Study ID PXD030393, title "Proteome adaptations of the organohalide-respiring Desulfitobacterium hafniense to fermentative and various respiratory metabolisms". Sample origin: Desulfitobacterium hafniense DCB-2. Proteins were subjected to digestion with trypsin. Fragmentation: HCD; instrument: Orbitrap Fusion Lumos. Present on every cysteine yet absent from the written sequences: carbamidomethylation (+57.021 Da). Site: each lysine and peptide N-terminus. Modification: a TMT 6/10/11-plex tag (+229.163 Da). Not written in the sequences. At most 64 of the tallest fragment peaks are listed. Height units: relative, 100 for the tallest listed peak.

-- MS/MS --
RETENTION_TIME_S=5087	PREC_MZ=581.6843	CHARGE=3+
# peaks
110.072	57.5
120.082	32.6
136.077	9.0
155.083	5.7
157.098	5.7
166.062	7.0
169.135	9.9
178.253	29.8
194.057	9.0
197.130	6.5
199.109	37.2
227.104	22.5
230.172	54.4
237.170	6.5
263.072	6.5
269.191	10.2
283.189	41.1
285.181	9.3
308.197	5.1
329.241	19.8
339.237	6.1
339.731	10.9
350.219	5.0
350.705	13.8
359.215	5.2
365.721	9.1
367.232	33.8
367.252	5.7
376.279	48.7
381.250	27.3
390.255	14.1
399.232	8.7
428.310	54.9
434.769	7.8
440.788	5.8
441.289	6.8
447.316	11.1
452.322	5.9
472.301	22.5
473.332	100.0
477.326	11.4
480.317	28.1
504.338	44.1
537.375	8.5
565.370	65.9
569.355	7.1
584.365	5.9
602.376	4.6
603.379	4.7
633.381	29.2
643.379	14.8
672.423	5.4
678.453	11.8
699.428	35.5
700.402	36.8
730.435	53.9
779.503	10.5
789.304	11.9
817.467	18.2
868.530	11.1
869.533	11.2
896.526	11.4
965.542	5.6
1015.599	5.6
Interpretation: VVHLTFSPEGAK
Match confidence: 99%
Competing matches: -
Mods: only the fixed ones; Chemical formula: C75[13C]8H133N17[15N]2O21; Calculated mass: 1742.0133 Da; Error: +10.2 ppm; Matched intensity: 55%; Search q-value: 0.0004; From protein: Multifunctional fusion protein (secD, B8FQU8); Organism: Desulfitobacterium hafniense; Residues whose order the peaks leave open: none
Fragment ions:
376.279: y1
447.316: y2
504.338: y3
633.381: y4
730.435: y5
365.721: y5²⁺
817.467: y6
329.241: b1
428.310: b2
565.370: b3
283.189: b3²⁺
678.453: b4
339.731: b4²⁺
779.503: b5
390.255: b5²⁺
381.250: b5-H2O²⁺
537.375: a3
199.109: internal PE-CO
227.104: internal PE
350.219: internal VHL
110.072: immonium H
120.082: immonium F
230.172: cleaved tag